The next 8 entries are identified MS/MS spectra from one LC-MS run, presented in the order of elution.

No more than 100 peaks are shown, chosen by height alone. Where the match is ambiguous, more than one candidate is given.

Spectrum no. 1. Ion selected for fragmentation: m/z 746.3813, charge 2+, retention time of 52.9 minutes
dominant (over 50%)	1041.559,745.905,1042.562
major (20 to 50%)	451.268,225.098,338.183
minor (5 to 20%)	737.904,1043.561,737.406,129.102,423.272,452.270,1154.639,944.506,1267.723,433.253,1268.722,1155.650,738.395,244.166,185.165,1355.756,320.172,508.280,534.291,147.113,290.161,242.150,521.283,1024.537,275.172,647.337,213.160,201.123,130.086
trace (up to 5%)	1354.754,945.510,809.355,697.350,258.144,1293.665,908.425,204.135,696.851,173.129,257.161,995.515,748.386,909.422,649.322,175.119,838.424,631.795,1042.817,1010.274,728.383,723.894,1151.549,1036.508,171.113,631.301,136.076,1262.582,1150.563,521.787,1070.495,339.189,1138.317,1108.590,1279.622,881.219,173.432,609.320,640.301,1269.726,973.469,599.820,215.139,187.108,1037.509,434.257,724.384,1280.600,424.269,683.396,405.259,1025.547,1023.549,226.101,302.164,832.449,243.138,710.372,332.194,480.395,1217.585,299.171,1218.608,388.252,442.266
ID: VLENKVC[+58.0055]EMIQK, probability 90%
Fragment matches:
  129.102 y1-H2O+
  130.086 y1-NH3+
  147.113 y1+
  185.165 a2+
  213.160 b2+
  257.161 y2-H2O+
  258.144 y2-NH3+
  275.172 y2+
  388.252 y3+
  631.301 y5-NH3+
  631.795 y10-NH3++
  640.301 y10++
  683.396 b6+
  696.851 y11++
  697.350 y11++ iso1
  809.355 y6+
  908.425 y7+
  909.422 y7+ iso1
  973.469 b8+
  1036.508 y8+
  1037.509 y8+ iso1
  1150.563 y9+
  1151.549 y9+ iso1
  1217.585 b10+
  1218.608 b10+ iso1
  1262.582 y10-NH3+
  1279.622 y10+

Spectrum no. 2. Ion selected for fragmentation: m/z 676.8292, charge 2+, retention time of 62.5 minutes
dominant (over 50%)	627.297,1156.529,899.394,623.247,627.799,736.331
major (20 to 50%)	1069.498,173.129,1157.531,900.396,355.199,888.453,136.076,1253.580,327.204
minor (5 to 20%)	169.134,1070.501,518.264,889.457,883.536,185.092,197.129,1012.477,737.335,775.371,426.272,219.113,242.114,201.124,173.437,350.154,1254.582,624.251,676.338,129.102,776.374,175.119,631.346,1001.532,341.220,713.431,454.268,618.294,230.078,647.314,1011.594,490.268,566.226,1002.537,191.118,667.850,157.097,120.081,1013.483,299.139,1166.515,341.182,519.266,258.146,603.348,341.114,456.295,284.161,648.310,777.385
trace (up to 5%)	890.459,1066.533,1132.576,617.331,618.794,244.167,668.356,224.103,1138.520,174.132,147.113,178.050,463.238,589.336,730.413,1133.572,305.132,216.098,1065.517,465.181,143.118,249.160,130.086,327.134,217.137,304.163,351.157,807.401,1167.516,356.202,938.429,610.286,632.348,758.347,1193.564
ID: VPSGLYLGTC[+58.0055]ER, probability 90%
Fragment matches:
  136.076 immonium Y
  157.097 internal PS-CO
  169.134 a2+
  175.119 y1+
  185.092 internal PS
  197.129 b2+
  224.103 internal PSG-H2O
  242.114 internal PSG
  258.146 internal SGL
  284.161 b3+
  304.163 y2+
  341.182 b4+
  355.199 internal PSGL
  356.202 internal PSGL iso1
  426.272 a5+
  454.268 b5+
  465.181 y3+
  518.264 internal PSGLY
  519.266 internal PSGLY iso1
  566.226 y4+
  589.336 a6+
  617.331 b6+
  618.294 y11-H2O++
  618.794 y11-H2O++ iso1
  623.247 y5+
  624.251 y5+ iso1
  627.297 y11++
  627.799 y11++ iso1
  631.346 internal PSGLYL
  632.348 internal PSGLYL iso1
  730.413 b7+
  736.331 y6+
  737.335 y6+ iso1
  899.394 y7+
  900.396 y7+ iso1
  1012.477 y8+
  1013.483 y8+ iso1
  1069.498 y9+
  1070.501 y9+ iso1
  1138.520 y10-H2O+
  1156.529 y10+
  1157.531 y10+ iso1
  1253.580 y11+
  1254.582 y11+ iso1

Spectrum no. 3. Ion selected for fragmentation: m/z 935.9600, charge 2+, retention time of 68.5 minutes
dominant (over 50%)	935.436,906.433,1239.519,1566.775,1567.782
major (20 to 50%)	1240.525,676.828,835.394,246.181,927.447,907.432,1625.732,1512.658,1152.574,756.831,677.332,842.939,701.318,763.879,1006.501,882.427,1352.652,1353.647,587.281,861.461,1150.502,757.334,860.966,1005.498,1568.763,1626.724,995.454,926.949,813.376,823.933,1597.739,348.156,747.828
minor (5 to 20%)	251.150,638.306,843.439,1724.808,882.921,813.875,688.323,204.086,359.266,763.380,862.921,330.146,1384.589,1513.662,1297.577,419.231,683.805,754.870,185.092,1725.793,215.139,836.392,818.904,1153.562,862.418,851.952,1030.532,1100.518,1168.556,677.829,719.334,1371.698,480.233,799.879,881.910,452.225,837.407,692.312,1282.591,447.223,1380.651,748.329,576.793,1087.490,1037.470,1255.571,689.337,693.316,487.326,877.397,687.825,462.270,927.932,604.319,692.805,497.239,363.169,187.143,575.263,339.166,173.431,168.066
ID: FSQQLDGRGC[+58.0055]FSQLVK, probability 90%
Fragment matches:
  246.181 y2+
  359.266 y3+
  363.169 b3+
  487.326 y4+
  576.793 y10++
  587.281 b5-NH3+
  604.319 b5+
  683.805 b12-H2O++
  692.805 b12++
  693.316 b12++ iso1
  701.318 b6-H2O+
  719.334 b6+
  747.828 b13-H2O++
  748.329 b13-H2O++ iso1
  754.870 y13++
  756.831 b13++
  757.334 b13++ iso1
  813.376 b14++
  813.875 b14++ iso1
  818.904 y14++
  862.418 y15++
  862.921 b15++
  882.427 y7+
  926.949 p-H2O++
  927.447 p-NH3++
  1150.502 b10+
  1152.574 y10+
  1153.562 y10+ iso1
  1297.577 b11+
  1384.589 b12+
  1512.658 b13+
  1513.662 b13+ iso1
  1597.739 a14+
  1625.732 b14+
  1626.724 b14+ iso1
  1724.808 b15+
  1725.793 b15+ iso1

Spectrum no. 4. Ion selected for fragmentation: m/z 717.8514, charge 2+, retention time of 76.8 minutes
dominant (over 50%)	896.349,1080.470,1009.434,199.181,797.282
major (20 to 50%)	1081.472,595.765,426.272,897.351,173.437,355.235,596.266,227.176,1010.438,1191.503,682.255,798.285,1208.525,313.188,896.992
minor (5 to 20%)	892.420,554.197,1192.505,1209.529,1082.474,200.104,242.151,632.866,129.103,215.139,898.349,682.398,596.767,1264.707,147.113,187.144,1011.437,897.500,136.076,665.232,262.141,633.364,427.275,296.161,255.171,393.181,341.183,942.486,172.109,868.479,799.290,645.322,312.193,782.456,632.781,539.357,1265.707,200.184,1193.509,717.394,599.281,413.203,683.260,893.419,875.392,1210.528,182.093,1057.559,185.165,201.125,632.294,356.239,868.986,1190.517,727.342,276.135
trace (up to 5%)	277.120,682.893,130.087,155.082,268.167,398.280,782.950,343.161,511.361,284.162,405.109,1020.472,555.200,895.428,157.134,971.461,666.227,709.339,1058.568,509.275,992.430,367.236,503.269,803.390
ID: LLQAIVDQC[+58.0055]MDK, probability 90%
Fragment matches:
  129.103 y1-H2O+
  130.087 y1-NH3+
  147.113 y1+
  172.109 internal QA-CO
  199.181 a2+
  200.104 internal QA
  200.184 a2+ iso1
  227.176 b2+
  242.151 internal LQ
  262.141 y2+
  313.188 internal LQA
  343.161 internal VDQ
  355.235 b3+
  356.239 b3+ iso1
  393.181 y3+
  398.280 a4+
  405.109 internal DQC[+58.0055]
  426.272 b4+
  427.275 b4+ iso1
  511.361 a5+
  539.357 b5+
  554.197 y4+
  555.200 y4+ iso1
  595.765 y10-H2O++
  596.266 y10-H2O++ iso1
  596.767 y10-H2O++ iso2
  665.232 y5-NH3+
  666.227 y5-NH3+ iso1
  682.255 y5+
  683.260 y5+ iso1
  709.339 p-NH3++
  797.282 y6+
  798.285 y6+ iso1
  799.290 y6+ iso2
  896.349 y7+
  897.351 y7+ iso1
  898.349 y7+ iso2
  1009.434 y8+
  1010.438 y8+ iso1
  1011.437 y8+ iso2
  1080.470 y9+
  1081.472 y9+ iso1
  1082.474 y9+ iso2
  1190.517 y10-H2O+
  1191.503 y10-NH3+
  1192.505 y10-NH3+ iso1
  1193.509 y10-NH3+ iso2
  1208.525 y10+
  1209.529 y10+ iso1
  1210.528 y10+ iso2

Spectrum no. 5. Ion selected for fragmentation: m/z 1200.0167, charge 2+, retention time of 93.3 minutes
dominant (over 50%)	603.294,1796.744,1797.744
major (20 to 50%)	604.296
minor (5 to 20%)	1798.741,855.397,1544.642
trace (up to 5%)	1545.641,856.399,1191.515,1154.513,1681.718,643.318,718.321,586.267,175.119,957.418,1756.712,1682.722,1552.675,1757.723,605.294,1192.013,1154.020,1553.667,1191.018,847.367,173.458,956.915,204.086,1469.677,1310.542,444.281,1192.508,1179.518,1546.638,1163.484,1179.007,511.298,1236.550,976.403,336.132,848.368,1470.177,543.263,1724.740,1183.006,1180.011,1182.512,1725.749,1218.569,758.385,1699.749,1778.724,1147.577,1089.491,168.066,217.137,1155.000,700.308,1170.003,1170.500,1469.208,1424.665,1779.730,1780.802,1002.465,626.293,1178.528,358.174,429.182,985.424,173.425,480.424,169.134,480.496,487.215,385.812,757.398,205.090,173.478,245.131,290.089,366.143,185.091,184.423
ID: AASGAERPDFC[+58.0055]FLEEDPGLC[+58.0055]R, probability 90%
Fragment matches:
  175.119 y1+
  336.132 y2+
  358.174 b5+
  429.182 internal PGLC[+58.0055]
  487.215 b6+
  586.267 y5-NH3+
  603.294 y5+
  604.296 y5+ iso1
  605.294 y5+ iso2
  626.293 b7-NH3+
  643.318 b7+
  700.308 y6-H2O+
  718.321 y6+
  847.367 y7+
  848.368 y7+ iso1
  855.397 b9+
  856.399 b9+ iso1
  956.915 y15++
  957.418 y15++ iso1
  976.403 y8+
  1002.465 b10+
  1089.491 y9+
  1163.484 b11+
  1191.018 p-H2O++
  1191.515 p-NH3++
  1192.013 p-NH3++ iso1
  1192.508 p-NH3++ iso2
  1236.550 y10+
  1310.542 b12+
  1544.642 y12+
  1545.641 y12+ iso1
  1546.638 y12+ iso2
  1552.675 b14+
  1553.667 b14+ iso1
  1681.718 b15+
  1682.722 b15+ iso1
  1756.712 y14+
  1757.723 y14+ iso1
  1778.724 b16-H2O+
  1779.730 b16-H2O+ iso1
  1796.744 b16+
  1797.744 b16+ iso1
  1798.741 b16+ iso2

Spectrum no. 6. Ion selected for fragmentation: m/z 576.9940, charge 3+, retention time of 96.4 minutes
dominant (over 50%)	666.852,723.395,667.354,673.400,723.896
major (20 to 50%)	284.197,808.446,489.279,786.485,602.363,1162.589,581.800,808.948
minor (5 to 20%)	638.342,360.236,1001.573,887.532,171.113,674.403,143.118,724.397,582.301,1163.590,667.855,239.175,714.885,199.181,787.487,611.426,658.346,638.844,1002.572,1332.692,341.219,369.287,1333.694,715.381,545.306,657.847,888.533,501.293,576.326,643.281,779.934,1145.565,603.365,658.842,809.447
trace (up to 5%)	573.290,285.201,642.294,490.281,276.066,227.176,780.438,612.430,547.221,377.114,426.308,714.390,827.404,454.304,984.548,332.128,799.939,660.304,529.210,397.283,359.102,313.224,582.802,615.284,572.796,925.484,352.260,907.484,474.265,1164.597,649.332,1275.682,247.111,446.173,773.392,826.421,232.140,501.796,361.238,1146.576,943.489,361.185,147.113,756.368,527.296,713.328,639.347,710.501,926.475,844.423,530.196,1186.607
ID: LGILGLC[+58.0055]NTLAIEGRK, probability 90%
Fragment matches:
  143.118 a2+
  147.113 y1+
  171.113 b2+
  199.181 internal IL-CO
  227.176 internal IL
  276.066 internal C[+58.0055]N
  284.197 b3+
  285.201 y2-H2O+
  332.128 internal GLC[+58.0055]
  341.219 internal GILG
  359.102 internal C[+58.0055]NT-H2O
  360.236 y3+
  361.238 y3+ iso1
  369.287 a4+
  377.114 internal C[+58.0055]NT
  397.283 b4+
  426.308 a5+
  446.173 internal GLC[+58.0055]N
  454.304 b5+
  489.279 y4+
  490.281 y4+ iso1
  501.293 y9++
  501.796 y9++ iso1
  572.796 y10-H2O++
  573.290 y10-NH3++
  581.800 y10++
  582.301 y10++ iso1
  582.802 y10++ iso2
  602.363 y5+
  603.365 y5+ iso1
  638.342 y11++
  638.844 y11++ iso1
  639.347 y11++ iso2
  657.847 y12-H2O++
  658.346 y12-NH3++
  658.842 y12-NH3++ iso1
  666.852 y12++
  667.354 y12++ iso1
  667.855 y12++ iso2
  673.400 y6+
  674.403 y6+ iso1
  714.390 y13-H2O++
  714.885 y13-NH3++
  715.381 y13-NH3++ iso1
  723.395 y13++
  723.896 y13++ iso1
  724.397 y13++ iso2
  779.934 y14++
  780.438 y14++ iso1
  786.485 y7+
  787.487 y7+ iso1
  799.939 y15-NH3++
  808.446 y15++
  808.948 y15++ iso1
  809.447 y15++ iso2
  887.532 y8+
  888.533 y8+ iso1
  925.484 b9-H2O+
  926.475 b9-NH3+
  943.489 b9+
  984.548 y9-NH3+
  1001.573 y9+
  1002.572 y9+ iso1
  1145.565 y10-NH3+
  1146.576 y10-NH3+ iso1
  1162.589 y10+
  1163.590 y10+ iso1
  1164.597 y10+ iso2
  1275.682 y11+
  1332.692 y12+
  1333.694 y12+ iso1

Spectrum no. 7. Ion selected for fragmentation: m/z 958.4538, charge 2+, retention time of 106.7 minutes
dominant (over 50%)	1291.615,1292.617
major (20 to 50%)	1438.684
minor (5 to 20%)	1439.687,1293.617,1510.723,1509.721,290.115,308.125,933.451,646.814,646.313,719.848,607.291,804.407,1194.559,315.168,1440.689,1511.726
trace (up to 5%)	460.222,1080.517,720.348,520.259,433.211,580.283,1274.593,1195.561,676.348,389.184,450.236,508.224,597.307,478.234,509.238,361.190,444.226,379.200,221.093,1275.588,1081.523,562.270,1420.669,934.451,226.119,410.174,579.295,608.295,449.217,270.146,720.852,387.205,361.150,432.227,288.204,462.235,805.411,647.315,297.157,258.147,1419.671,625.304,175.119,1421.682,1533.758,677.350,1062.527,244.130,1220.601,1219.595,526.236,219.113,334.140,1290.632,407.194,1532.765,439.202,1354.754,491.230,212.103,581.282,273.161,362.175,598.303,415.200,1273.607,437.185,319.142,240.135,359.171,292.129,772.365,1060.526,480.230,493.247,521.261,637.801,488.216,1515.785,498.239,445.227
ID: YGSVAFPNFEQGVAC[+58.0055]LR, probability 90%
Fragment matches:
  175.119 y1+
  212.103 internal PN
  219.113 internal AF
  221.093 b2+
  226.119 internal GSV-H2O
  240.135 internal SVA-H2O
  244.130 internal GSV
  258.147 internal SVA
  288.204 y2+
  290.115 b3-H2O+
  308.125 b3+
  315.168 internal GSVA
  359.171 internal FPN
  379.200 a4+
  389.184 b4-H2O+
  407.194 b4+
  449.217 y3+
  450.236 a5+
  460.222 b5-H2O+
  478.234 b5+
  488.216 internal PNFE
  520.259 y4+
  521.261 y4+ iso1
  597.307 a6+
  598.303 a6+ iso1
  607.291 b6-H2O+
  608.295 b6-H2O+ iso1
  625.304 b6+
  637.801 y11-NH3++
  646.313 y11++
  646.814 y11++ iso1
  647.315 y11++ iso2
  676.348 y6+
  677.350 y6+ iso1
  719.848 y12++
  720.348 y12++ iso1
  720.852 y12++ iso2
  804.407 y7+
  805.411 y7+ iso1
  933.451 y8+
  934.451 y8+ iso1
  1080.517 y9+
  1081.523 y9+ iso1
  1194.559 y10+
  1195.561 y10+ iso1
  1273.607 y11-H2O+
  1274.593 y11-NH3+
  1275.588 y11-NH3+ iso1
  1291.615 y11+
  1292.617 y11+ iso1
  1293.617 y11+ iso2
  1420.669 y12-H2O+
  1421.682 y12-H2O+ iso1
  1438.684 y12+
  1439.687 y12+ iso1
  1440.689 y12+ iso2
  1509.721 y13+
  1510.723 y13+ iso1
  1511.726 y13+ iso2

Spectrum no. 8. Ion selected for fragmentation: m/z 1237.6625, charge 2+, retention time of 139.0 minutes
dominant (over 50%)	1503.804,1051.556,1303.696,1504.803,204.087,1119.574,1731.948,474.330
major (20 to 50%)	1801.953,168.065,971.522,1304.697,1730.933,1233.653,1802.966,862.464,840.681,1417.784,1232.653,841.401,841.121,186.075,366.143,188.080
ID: VNTSSALANISLALEQGC[+58.0055]AVTLLK, probability 90%
Fragment matches:
  474.330 y4+
  841.401 b9-NH3+
  862.464 y8+
  971.522 b10+
  1119.574 y10+
  1232.653 y11+
  1233.653 y11+ iso1
  1303.696 y12+
  1304.697 y12+ iso1
  1503.804 y14+
  1504.803 y14+ iso1
  1730.933 y16+
  1731.948 y16+ iso1
  1801.953 y17+
  1802.966 y17+ iso1

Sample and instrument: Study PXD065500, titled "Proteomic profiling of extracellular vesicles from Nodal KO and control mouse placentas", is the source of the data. Species: Mus musculus. EVs from digested placenta isolated by size exclusion chromatography; proteins stacked in SDS-PAGE gel band, reduced, alkylated, trypsin digested; nanoLC EASY-Spray C18, 3 h gradient, Orbitrap Fusion, HCD. Experimental condition: material: placental extracellular vesicles; time: embryonic day 10.5; extract: size exclusion chromatography EVs, gel band. Digest: trypsin. Acquisition instrument: Orbitrap Fusion.